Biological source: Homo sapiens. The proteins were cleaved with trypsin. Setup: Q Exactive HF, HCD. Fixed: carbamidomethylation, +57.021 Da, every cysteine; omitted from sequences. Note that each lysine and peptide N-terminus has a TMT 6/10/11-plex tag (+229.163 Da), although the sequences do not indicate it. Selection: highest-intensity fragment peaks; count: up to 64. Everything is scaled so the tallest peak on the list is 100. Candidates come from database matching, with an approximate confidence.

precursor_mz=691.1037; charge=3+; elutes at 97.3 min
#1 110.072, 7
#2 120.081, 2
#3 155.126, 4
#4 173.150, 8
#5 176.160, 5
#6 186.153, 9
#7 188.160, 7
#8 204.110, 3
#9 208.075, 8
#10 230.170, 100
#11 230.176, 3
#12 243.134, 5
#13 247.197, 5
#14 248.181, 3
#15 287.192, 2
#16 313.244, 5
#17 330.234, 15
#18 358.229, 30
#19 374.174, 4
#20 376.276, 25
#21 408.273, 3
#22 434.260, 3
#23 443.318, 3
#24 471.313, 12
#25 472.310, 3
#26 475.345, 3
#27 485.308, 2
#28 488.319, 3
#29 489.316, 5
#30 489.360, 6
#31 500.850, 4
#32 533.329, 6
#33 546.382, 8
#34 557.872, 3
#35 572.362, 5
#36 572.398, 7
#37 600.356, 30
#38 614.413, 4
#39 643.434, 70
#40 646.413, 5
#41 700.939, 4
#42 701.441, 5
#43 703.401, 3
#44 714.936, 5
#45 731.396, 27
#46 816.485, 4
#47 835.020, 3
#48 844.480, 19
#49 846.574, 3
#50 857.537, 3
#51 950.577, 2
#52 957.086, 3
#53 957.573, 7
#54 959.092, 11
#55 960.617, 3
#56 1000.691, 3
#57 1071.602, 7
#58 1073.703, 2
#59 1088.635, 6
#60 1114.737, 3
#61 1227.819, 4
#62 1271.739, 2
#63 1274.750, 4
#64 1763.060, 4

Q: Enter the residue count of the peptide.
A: 12 amino acid residues.

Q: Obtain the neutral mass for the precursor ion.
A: Take the m/z, subtract 1.00728, multiply what remains by 3, and you get 2070.289 Da.

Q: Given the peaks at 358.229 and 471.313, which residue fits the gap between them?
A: Delta = 113.084; match: leucine or isoleucine (L/I) (residue mass 113.084).

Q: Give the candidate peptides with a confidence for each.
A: QLEMILNKPGLK
Assignment confidence: secure, 99%

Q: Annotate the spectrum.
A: 376.28 (y1 +K); 489.36 (y2 +L); 546.38 (y3 +G); 643.43 (y4 +P); 1000.69 (y5 +K); 500.85 (y5++); 1114.74 (y6 +N); 557.87 (y6++); 1227.82 (y7 +L); 614.41 (y7++); 857.54 (y11++); 358.23 (b1 +Q); 471.31 (b2 +L); 600.36 (b3 +E); 731.40 (b4 +M); 844.48 (b5 +I); 1071.60 (b7 +LN); 714.94 (b8++ +K); 330.23 (a1); 443.32 (a2); 572.36 (a3); 703.40 (a4); 816.49 (a5); 243.13 (int(LE)); 374.17 (int(LEM)); 472.31 (int(NK)); 230.17 (tag ion)

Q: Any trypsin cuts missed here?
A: There are none.

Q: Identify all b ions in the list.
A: b1, b2, b3, b4, b5, b7 and b8.

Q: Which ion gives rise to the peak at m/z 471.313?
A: The peak at m/z 471.313 belongs to b2, i.e. the first 2 residues (QL), charge 1+.